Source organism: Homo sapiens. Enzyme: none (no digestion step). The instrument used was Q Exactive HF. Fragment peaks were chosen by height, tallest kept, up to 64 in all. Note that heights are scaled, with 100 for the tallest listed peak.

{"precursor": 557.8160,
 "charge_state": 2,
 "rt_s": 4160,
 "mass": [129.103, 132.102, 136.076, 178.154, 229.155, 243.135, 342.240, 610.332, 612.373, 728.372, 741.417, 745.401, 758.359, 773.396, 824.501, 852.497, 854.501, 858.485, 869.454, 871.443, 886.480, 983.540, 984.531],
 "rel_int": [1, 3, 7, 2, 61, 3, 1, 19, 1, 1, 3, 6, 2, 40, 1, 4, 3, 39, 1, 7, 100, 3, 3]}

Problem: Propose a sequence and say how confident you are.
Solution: REPLNYLPL (almost certain)

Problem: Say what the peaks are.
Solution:
132.102	y1
136.076	Y immonium
229.155	y2
342.240	y3
610.332	b5
745.401	a6
773.396	b6
858.485	a7
869.454	b7-NH3
886.480	b7
983.540	b8

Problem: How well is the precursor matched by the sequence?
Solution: The calculated m/z comes out at 557.8164, for an error of -0.7 ppm.

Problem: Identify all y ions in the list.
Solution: y1, y2 and y3.